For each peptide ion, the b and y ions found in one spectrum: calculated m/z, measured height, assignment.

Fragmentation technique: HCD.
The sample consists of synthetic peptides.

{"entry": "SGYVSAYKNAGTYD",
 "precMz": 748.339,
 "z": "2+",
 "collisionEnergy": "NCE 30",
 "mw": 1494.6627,
 "ms2": [[134.045,30,"y1+"],[145.061,30,"b2+"],[297.108,410,"y2+"],[308.124,999,"b3+"],[407.193,130,"b4+"],[494.225,70,"b5+"],[565.262,50,"b6+"],[640.257,70,"y6+"],[768.352,170,"y7+"],[931.416,280,"y8+"],[1002.453,200,"y9+"],[1041.500,50,"b10+"],[1089.485,639,"y10+"],[1098.521,50,"b11+"],[1188.553,160,"y11+"],[1199.569,130,"b12+"]]}

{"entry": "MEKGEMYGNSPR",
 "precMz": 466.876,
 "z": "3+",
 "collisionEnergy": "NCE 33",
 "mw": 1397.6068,
 "ms2": [[175.119,80,"y1+"],[180.106,10,"y3++"],[261.090,60,"b2+"],[272.172,160,"y2+"],[288.128,10,"b5++"],[347.169,20,"y6++"],[353.649,20,"b6++"],[359.204,190,"y3+"],[389.185,20,"b3+"],[446.207,110,"b4+"],[473.247,270,"y4+"],[530.268,999,"y5+"],[569.769,60,"y10++"],[575.249,140,"b5+"],[634.290,20,"y11++"],[693.331,320,"y6+"],[706.290,170,"b6+"],[824.372,40,"y7+"],[926.375,30,"b8+"],[1010.436,60,"y9+"]]}

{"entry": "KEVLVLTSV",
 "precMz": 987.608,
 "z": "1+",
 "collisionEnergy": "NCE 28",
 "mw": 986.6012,
 "ms2": [[205.118,10,"y2+"],[258.145,140,"b2+"],[306.166,40,"y3+"],[357.213,210,"b3+"],[419.250,20,"y4+"],[470.297,430,"b4+"],[518.318,20,"y5+"],[569.366,999,"b5+"],[631.403,30,"y6+"],[682.450,979,"b6+"],[730.471,20,"y7+"],[783.497,639,"b7+"],[870.529,330,"b8+"]]}

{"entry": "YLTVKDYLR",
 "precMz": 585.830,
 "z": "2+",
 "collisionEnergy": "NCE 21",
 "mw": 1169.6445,
 "ms2": [[175.119,100,"y1+"],[277.155,320,"b2+"],[288.203,10,"y2+"],[347.698,30,"y5++"],[378.202,200,"b3+"],[397.232,20,"y6++"],[447.756,999,"y7++"],[451.266,310,"y3+"],[477.271,50,"b4+"],[504.298,240,"y8++"],[566.293,260,"y4+"],[605.366,40,"b5+"],[694.388,430,"y5+"],[720.393,220,"b6+"],[793.457,220,"y6+"],[894.504,599,"y7+"],[996.540,60,"b8+"]]}

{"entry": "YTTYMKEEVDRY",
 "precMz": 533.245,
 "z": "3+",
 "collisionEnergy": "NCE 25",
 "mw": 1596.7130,
 "ms2": [[182.081,20,"y1+"],[265.118,180,"b2+"],[338.182,20,"y2+"],[453.209,40,"y3+"],[469.733,50,"y7++"],[535.253,120,"y8++"],[552.278,40,"y4+"],[616.784,200,"y9++"],[667.308,999,"y10++"],[681.320,40,"y5+"],[708.827,40,"b11++"],[717.832,440,"y11++"],[810.363,60,"y6+"],[938.458,30,"y7+"],[1069.498,20,"y8+"]]}

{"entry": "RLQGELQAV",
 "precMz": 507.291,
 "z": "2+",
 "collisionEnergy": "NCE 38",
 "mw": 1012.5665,
 "ms2": [[118.086,230,"y1+"],[189.123,210,"y2+"],[270.192,50,"b2+"],[292.661,30,"b5++"],[398.251,110,"b3+"],[448.751,20,"b8++"],[455.272,100,"b4+"],[584.315,999,"b5+"],[697.399,420,"b6+"],[825.458,330,"b7+"],[896.495,60,"b8+"]]}